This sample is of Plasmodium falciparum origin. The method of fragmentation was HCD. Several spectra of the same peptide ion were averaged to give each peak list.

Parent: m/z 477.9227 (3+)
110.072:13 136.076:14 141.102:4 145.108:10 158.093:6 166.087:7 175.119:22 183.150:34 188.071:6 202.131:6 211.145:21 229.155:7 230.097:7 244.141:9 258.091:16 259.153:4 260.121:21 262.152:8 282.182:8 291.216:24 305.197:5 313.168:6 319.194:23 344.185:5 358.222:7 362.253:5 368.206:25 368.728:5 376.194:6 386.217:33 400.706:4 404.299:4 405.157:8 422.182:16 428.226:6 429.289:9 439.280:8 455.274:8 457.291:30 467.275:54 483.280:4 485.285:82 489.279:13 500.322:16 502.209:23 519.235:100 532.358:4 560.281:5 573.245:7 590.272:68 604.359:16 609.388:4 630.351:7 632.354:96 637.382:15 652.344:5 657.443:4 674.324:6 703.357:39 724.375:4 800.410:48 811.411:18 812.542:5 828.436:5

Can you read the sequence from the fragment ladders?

In neutral form, the 3+ precursor at m/z 477.9227 has a mass of 1430.746 Da.

y series, reading in from the C-terminus, initial value water plus a proton (19.018):
y1 175.119: +156.101 = R
y2 262.152: +87.033 = S
y 422.182: +160.030 = possibly C + G
y 519.235: +97.053 = P
y 590.272: +71.037 = A
y 703.357: +113.085 = L/I
y 800.410: +97.053 = P
MH+ exceeds the last y ion by 631.34, corresponding to a gap that this step does not resolve

With a proton (1.007) as the starting point, the b ladder from the N-terminus reads:
b1 202.131: +201.124 = G with the terminal +144.10
b3 386.217: +184.086 = possibly P + S
b4 485.285: +99.068 = V
b5 632.354: +147.069 = F

Partial sequence: [+144.1021]-G<184.086>VFPLAP<160.030>SR. Mass does not tell L from I, so L stands for either.

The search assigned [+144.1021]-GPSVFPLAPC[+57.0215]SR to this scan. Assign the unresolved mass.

Gap 184.086 -> PS (184.085)
Gap 160.030 -> C[+57.0215] (160.031)
Its calculated mass is 1430.746 Da, and the precursor gives 1430.746.

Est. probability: 99%
Peak identities:
- y4+, 519.235
- b5+, 632.354
- b4+, 485.285
- y5+, 590.272
- b4-H2O+, 467.275
- y7+, 800.410
- y6+, 703.357
- int PL-CO, 183.150
- b3+, 386.217
- a4+, 457.291
- b3-H2O+, 368.206
- y4-NH3+, 502.209
- y1+, 175.119
- int PL, 211.145
- y4++, 260.121
- a5+, 604.359
- y3+, 422.182
- int PC[+57.0215], 258.091
- intact tag, 145.108
- y2-H2O+, 244.141
- y2+, 262.152
- y3-NH3+, 405.157
- int PLA, 282.182
- y5-NH3+, 573.245
- int PC[+57.0215]-CO, 230.097
- a3+, 358.222
- y1-NH3+, 158.093
- b1+, 202.131
- y7++, 400.706